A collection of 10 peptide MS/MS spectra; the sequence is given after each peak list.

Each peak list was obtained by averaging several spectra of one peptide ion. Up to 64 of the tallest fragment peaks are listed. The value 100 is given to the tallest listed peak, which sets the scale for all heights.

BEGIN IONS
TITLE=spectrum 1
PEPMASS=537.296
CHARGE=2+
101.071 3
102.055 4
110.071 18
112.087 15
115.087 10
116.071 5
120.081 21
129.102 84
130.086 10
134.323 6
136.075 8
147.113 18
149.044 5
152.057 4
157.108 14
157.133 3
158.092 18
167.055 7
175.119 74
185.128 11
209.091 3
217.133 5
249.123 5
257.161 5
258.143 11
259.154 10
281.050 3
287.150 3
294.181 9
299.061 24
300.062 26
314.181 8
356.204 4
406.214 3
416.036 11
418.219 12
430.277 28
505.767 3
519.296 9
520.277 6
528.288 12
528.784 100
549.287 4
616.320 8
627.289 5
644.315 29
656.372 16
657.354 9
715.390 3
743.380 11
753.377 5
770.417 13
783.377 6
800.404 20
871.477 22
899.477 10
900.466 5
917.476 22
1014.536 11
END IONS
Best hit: RFNPEVGVR 0.99
Bonds covered: 7 of 8
Peak annotations: {"imm(E)": 102.055, "imm(R-NH3)": 112.087, "imm(F)": 120.081, "y1-H2O": 157.108, "y1-NH3": 158.092, "y1": 175.119, "y2-NH3": 257.161, "b2-NH3": 287.150, "y3-NH3": 314.181, "b3": 418.219, "y4": 430.277, "precursor-H2O++": 528.288, "precursor-NH3++": 528.784, "a5": 616.320, "b5-NH3": 627.289, "b5": 644.315, "y6": 656.372, "a6": 715.390, "b6": 743.380, "y7": 770.417, "b7-NH3": 783.377, "b7": 800.404, "a8": 871.477, "b8": 899.477, "b8 13C": 900.466, "y8": 917.476}

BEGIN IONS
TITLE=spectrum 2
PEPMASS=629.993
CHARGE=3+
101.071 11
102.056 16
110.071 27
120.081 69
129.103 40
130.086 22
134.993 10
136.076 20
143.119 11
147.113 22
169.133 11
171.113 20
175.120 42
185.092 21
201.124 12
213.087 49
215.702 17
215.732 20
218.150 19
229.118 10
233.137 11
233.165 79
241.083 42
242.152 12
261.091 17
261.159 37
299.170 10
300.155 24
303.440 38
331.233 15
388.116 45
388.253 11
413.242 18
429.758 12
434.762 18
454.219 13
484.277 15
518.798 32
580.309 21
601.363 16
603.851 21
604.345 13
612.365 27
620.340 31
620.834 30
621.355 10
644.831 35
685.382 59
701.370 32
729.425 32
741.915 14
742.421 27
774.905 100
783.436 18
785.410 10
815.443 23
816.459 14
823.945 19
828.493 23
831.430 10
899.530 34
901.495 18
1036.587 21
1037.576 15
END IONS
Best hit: [Acetyl]-SEM[Oxidation]IYGIHAVQALLER 0.99
Bonds covered: 9 of 15
Peak annotations: {"imm(Q)": 101.071, "a1": 102.056, "imm(H)": 110.071, "imm(Y)": 136.076, "y1": 175.120, "b2-H2O": 241.083, "internal-AVQ": 299.170, "b3-H2O": 388.116, "y9++": 518.798, "y5": 601.363, "y11++": 603.851, "y11++ 13C": 604.345, "y12++": 685.382, "y6": 729.425, "y14-CH4SO++": 783.436, "y14++": 815.443, "y7": 828.493, "y8": 899.530, "y9": 1036.587, "y9 13C": 1037.576}

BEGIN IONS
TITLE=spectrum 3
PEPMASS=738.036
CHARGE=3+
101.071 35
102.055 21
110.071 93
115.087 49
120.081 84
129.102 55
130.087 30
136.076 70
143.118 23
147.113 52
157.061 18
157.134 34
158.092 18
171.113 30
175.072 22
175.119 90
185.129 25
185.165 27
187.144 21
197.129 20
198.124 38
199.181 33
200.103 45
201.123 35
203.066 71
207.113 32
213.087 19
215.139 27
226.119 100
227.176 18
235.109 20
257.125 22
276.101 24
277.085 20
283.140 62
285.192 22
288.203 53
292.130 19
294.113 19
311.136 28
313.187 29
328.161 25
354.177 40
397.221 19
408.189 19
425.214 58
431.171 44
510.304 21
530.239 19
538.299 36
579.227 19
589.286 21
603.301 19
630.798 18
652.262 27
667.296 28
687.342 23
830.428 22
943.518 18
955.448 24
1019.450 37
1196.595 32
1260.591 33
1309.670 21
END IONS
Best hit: SDVPQGAAILGAISGAHHVHQM[Oxidation] 0.90
Bonds covered: 8 of 21
Peak annotations: {"imm(Q)": 101.071, "y1-CH4SO": 102.055, "imm(H)": 110.071, "a2": 175.072, "b2": 203.066, "y2-H2O": 276.101, "y2-NH3": 277.085, "y2": 294.113, "y3": 431.171, "y4": 530.239, "y5-CH4SO": 603.301, "y12++": 630.798, "y5": 667.296, "y13++": 687.342, "y9-CH4SO": 955.448, "y9": 1019.450, "y12-CH4SO": 1196.595, "y12": 1260.591, "y13-CH4SO": 1309.670}

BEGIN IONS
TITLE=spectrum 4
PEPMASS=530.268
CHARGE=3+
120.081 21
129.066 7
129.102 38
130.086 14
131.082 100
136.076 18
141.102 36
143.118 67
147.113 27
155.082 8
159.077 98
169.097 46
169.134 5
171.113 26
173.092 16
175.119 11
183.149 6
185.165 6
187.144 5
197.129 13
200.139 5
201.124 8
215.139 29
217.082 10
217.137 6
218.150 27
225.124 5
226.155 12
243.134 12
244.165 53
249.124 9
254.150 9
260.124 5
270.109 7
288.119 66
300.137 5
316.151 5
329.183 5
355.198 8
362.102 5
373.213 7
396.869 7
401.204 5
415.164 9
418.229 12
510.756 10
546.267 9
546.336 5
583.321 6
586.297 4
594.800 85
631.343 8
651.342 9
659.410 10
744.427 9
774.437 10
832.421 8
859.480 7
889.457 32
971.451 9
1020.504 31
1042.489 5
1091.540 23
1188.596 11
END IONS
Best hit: SAELPAMDDLKAEAK 0.99
Bonds covered: 11 of 14
Peak annotations: {"y1-H2O": 129.102, "y1-NH3": 130.086, "a2": 131.082, "internal-PA-CO": 141.102, "y1": 147.113, "b2": 159.077, "internal-PA": 169.097, "y2-H2O": 200.139, "y2-NH3": 201.124, "internal-EL-CO": 215.139, "y2": 218.150, "internal-EL-H2O": 225.124, "internal-EL": 243.134, "a3": 260.124, "b3-H2O": 270.109, "b3": 288.119, "internal-PAM": 300.137, "y3-H2O": 329.183, "internal-MDD": 362.102, "a4": 373.213, "b4": 401.204, "internal-PAMD": 415.164, "y4": 418.229, "y9++": 510.756, "y11++": 594.800, "y12++": 651.342, "y6": 659.410, "y7": 774.437, "y8": 889.457, "y9": 1020.504, "y10": 1091.540, "y11": 1188.596}

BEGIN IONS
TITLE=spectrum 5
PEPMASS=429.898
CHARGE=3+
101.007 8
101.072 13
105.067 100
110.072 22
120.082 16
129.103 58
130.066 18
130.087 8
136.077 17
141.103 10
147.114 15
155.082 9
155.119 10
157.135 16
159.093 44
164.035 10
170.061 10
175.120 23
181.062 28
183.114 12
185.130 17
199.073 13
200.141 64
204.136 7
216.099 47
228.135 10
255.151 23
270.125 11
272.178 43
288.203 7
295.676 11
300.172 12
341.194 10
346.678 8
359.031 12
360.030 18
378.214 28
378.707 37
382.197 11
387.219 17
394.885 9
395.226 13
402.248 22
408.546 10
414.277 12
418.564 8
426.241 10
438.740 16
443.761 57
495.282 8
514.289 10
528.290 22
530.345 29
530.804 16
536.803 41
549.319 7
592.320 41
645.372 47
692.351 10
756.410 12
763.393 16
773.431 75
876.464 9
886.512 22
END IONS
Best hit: SQWLQDKNIR 0.99
Bonds covered: 8 of 9
Peak annotations: {"imm(Q)": 101.072, "imm(W)": 159.093, "y1": 175.120, "b2-NH3": 199.073, "internal-NI-CO": 200.141, "b2": 216.099, "internal-NI": 228.135, "internal-WL-CO": 272.178, "y2": 288.203, "internal-WL": 300.172, "y6-H2O++": 378.214, "y6-NH3++": 378.707, "y6++": 387.219, "y3": 402.248, "y7++": 443.761, "y8-NH3++": 528.290, "y4": 530.345, "y8++": 536.803, "y9-NH3++": 592.320, "y5": 645.372, "y6-NH3": 756.410, "y6": 773.431, "y7": 886.512}

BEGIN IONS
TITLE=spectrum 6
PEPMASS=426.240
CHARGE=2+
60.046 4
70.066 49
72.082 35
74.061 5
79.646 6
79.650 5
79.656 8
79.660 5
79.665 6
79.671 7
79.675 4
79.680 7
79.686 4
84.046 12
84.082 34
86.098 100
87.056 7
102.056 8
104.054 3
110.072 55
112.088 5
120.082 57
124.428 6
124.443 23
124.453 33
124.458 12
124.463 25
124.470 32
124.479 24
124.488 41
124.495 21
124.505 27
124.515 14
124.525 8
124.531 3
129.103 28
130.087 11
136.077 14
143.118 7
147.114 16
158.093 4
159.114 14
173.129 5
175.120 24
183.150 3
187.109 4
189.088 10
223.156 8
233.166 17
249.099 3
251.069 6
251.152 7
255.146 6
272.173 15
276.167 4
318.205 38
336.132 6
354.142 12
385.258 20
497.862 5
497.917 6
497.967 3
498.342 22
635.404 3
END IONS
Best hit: SEHLLPR 0.99
Bonds covered: 5 of 6
Peak annotations: {"a1": 60.046, "imm(P)": 70.066, "imm(E-H2O)": 84.046, "imm(L/I)": 86.098, "imm(E)": 102.056, "imm(H)": 110.072, "imm(R-NH3)": 112.088, "y1-NH3": 158.093, "y1": 175.120, "a2": 189.088, "y2-NH3": 255.146, "y2": 272.173, "y5++": 318.205, "b3-H2O": 336.132, "b3": 354.142, "y3": 385.258, "y4": 498.342, "y5": 635.404}

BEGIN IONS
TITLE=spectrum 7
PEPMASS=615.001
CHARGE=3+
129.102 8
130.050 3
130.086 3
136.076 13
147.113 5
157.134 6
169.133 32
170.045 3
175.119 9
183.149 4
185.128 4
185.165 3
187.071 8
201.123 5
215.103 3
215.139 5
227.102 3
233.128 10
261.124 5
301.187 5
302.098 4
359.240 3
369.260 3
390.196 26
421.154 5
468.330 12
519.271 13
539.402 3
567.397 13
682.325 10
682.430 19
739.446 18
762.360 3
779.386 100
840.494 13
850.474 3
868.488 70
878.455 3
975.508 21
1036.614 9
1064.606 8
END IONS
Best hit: RVLVVDGEPVPYC[Carbamidomethyl]LAR 0.99
Bonds covered: 11 of 15
Peak annotations: {"imm(Y)": 136.076, "internal-LA-CO": 157.134, "y1": 175.119, "internal-LA": 185.128, "internal-GE": 187.071, "internal-VD": 215.103, "internal-EP": 227.102, "internal-PY-CO": 233.128, "internal-PY": 261.124, "internal-DGE": 302.098, "y3": 359.240, "b3": 369.260, "y6++": 390.196, "internal-PYC[Carbamidomethyl]": 421.154, "b4": 468.330, "y4": 519.271, "a5": 539.402, "b5": 567.397, "b6": 682.430, "b7": 739.446, "y6-NH3": 762.360, "y6": 779.386, "a8": 840.494, "b8-H2O": 850.474, "b8": 868.488, "y7": 878.455, "y8": 975.508, "a10": 1036.614, "b10": 1064.606}

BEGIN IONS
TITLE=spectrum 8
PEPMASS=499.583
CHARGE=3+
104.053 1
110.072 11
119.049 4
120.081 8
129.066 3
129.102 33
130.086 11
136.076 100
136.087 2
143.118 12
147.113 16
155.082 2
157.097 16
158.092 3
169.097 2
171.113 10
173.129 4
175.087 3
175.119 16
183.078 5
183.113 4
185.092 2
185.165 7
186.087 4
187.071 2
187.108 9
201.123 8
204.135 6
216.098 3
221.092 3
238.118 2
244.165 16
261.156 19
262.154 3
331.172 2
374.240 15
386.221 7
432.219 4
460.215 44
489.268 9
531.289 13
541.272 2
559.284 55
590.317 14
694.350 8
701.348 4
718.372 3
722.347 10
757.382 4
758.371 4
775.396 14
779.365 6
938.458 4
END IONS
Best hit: RSSEVYGQTN[Deamidated]IGGK 0.99
Bonds covered: 11 of 13
Peak annotations: {"y1-H2O": 129.102, "y1-NH3": 130.086, "imm(Y)": 136.076, "internal-IG-CO": 143.118, "y1": 147.113, "internal-GQ-CO": 158.092, "internal-IG": 171.113, "internal-GQ": 186.087, "y2-NH3": 187.108, "y2": 204.135, "internal-YG": 221.092, "y3": 261.156, "y3 13C": 262.154, "b3": 331.172, "y4": 374.240, "a4": 432.219, "b4": 460.215, "y5": 489.268, "a5": 531.289, "b5-H2O": 541.272, "b5": 559.284, "y6": 590.317, "a6": 694.350, "y7-NH3": 701.348, "y7": 718.372, "b6": 722.347, "y8-H2O": 757.382, "y8-NH3": 758.371, "y8": 775.396, "b7": 779.365, "y9": 938.458}

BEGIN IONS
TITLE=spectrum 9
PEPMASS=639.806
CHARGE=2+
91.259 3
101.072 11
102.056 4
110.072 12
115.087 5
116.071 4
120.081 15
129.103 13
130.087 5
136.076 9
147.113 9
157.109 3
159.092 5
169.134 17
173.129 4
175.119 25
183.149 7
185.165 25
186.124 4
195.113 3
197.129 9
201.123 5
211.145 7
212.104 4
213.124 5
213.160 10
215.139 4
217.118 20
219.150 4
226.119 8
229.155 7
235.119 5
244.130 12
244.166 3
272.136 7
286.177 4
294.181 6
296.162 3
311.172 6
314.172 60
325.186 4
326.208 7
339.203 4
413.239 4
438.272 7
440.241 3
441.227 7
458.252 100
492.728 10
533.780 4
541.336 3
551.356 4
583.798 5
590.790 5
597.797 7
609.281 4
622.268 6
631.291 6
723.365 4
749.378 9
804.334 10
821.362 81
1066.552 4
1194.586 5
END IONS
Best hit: RSSMFPDPWR 0.90
Bonds covered: 3 of 9
Peak annotations: {"imm(F)": 120.081, "y1-H2O": 157.109, "imm(W)": 159.092, "y1": 175.119, "y3-H2O": 440.241, "y3-NH3": 441.227, "y3": 458.252, "b5": 609.281, "precursor-NH3++": 631.291, "b7-NH3": 804.334, "b7": 821.362}

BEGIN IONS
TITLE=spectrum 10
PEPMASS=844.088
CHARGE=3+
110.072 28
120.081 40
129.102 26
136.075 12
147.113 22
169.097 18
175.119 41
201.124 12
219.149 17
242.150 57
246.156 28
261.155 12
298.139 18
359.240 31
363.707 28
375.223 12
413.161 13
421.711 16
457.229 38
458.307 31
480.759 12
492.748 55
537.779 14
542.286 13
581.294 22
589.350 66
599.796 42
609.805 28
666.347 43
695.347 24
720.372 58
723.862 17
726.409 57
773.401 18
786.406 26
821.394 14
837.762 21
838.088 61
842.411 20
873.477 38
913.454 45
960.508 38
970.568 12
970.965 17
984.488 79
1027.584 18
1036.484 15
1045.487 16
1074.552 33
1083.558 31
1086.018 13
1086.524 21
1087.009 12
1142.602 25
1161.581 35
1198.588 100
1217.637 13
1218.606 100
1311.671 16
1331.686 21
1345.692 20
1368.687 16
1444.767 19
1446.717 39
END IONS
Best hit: SPRPQEFAAVDLGSN[Deamidated]SFHMVIAR 0.99
Bonds covered: 16 of 22
Peak annotations: {"imm(H)": 110.072, "imm(F)": 120.081, "y1": 175.119, "internal-AAV": 242.150, "y2": 246.156, "y3": 359.240, "y6++": 363.707, "b7++": 421.711, "b8++": 457.229, "y4": 458.307, "y8++": 480.759, "b9++": 492.748, "b10++": 542.286, "y5": 589.350, "b11++": 599.796, "b6": 695.347, "y6": 726.409, "precursor-H2O+++": 838.088, "b7": 842.411, "y7": 873.477, "b8": 913.454, "y8": 960.508, "b9": 984.488, "b10": 1083.558, "b11": 1198.588, "b12": 1311.671, "b13": 1368.687}

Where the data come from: Origin (species): Escherichia coli. Acquired with HCD fragmentation.